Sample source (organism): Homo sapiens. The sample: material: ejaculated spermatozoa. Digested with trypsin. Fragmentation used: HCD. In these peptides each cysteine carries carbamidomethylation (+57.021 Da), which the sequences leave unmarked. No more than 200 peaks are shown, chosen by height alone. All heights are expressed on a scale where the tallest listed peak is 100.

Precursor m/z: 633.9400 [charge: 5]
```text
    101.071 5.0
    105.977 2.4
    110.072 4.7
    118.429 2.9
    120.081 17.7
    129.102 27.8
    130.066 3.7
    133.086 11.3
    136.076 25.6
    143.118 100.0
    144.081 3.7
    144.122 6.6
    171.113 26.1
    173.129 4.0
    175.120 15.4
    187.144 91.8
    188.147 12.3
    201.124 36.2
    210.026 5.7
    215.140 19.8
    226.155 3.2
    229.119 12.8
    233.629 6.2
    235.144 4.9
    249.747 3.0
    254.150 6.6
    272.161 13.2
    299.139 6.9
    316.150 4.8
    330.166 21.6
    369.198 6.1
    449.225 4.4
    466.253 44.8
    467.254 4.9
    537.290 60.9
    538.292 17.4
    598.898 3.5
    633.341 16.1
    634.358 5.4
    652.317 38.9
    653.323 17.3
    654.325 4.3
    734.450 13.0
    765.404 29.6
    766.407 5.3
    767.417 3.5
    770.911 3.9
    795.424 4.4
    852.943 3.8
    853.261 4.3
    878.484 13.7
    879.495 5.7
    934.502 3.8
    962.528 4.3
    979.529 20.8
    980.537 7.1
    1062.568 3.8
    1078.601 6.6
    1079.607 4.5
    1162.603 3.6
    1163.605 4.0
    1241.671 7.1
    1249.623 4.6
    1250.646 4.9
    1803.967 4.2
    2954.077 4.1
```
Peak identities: Imm-H at 110.072, Imm-F at 120.081, Imm-Y at 136.076, a2 at 143.118, a2 isotope at 144.122, b2 at 171.113, int IS-CO at 173.129, y1 at 175.120, int IT-CO at 187.144, int IT-CO isotope at 188.147, int IS at 201.124, int IT at 215.140, int ID at 229.119, y4++ at 233.629, b3-H2O at 254.150, b3 at 272.161, int DIS at 316.150, int TID at 330.166, y3 at 369.198, y4-NH3 at 449.225, y4 at 466.253, y4 isotope at 467.254, y5 at 537.290, y5 isotope at 538.292, y6 at 652.317, y6 isotope at 653.323, y6 2nd isotope at 654.325, y7 at 765.404, y7 isotope at 766.407, y7 2nd isotope at 767.417, y8 at 878.484, y8 isotope at 879.495, y9 at 979.529, y9 isotope at 980.537, y10 at 1078.601, y10 isotope at 1079.607, y11 at 1241.671
Possible identities:
* GITIDISLWKFETSK(+42.01)YYVTIIDAPGHR (50%)
* GITIDISLWK(+42.01)FETSKYYVTIIDAPGHR (40%)
The peaks do not settle the modification site.
Neutral mass: 3164.664 Da